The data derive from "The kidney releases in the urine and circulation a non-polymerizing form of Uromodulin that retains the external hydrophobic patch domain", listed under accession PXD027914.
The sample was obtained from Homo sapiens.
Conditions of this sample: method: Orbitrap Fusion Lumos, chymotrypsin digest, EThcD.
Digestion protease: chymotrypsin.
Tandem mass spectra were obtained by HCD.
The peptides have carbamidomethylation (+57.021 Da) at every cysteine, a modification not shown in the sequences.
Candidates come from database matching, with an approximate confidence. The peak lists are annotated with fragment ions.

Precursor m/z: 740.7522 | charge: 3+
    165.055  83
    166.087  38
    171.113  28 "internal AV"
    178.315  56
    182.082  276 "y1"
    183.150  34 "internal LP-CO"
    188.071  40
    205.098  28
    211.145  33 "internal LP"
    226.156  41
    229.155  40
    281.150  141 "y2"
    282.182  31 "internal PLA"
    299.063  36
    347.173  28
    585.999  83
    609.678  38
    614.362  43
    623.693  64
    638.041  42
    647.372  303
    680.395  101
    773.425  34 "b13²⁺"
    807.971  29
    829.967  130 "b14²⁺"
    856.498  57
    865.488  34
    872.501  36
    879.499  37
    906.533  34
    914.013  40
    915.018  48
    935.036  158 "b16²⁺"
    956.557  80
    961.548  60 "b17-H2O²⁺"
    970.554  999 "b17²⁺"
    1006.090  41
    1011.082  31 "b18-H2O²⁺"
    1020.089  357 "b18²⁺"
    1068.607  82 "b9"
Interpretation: LDIVREVKDKHPDLPLAVY [0.90]
PTMs: none; Precursor mass error: +1.5 ppm; Intensity explained: 61%; Bonds covered: 6 of 18; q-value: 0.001; Protein match: Delta-aminolevulinic acid dehydratase (ALAD, P13716); Residues: 258-276; Taxon: Homo sapiens; Precursor neutral mass: 2219.235 Da; Order not fixed by the main ion series: L1-D9, K10-D13, P15-L16